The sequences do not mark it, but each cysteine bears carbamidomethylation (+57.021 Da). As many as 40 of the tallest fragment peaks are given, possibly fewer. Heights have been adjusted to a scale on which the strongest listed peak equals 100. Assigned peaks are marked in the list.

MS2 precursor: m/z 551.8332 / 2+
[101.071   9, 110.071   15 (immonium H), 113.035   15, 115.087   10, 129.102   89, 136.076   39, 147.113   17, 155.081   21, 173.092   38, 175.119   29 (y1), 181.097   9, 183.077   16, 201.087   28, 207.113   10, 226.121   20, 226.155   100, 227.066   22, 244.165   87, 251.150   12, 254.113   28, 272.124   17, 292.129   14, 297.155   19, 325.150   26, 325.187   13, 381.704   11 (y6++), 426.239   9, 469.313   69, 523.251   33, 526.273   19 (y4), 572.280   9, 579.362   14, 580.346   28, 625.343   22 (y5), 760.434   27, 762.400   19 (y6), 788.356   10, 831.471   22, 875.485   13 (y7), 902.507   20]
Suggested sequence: KVLHVHVDR (0.90)
Chemical formula: C49H83N17O12
Precursor mass error: +10.1 ppm
Share of listed intensity explained: 13%
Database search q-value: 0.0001
Taxon: Neurospora crassa
Precursor neutral mass: 1101.652 Da

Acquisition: Source species: Neurospora crassa. Sample conditions: strain: FGSC 2489; genotype: wild type; medium: Vogel's salts, pre-grown on 2% sucrose; treatment: glucomannodextrins; dose: 2 mM; time: 2 minute. The peptides come from proteins digested with trypsin. The data come from Q Exactive.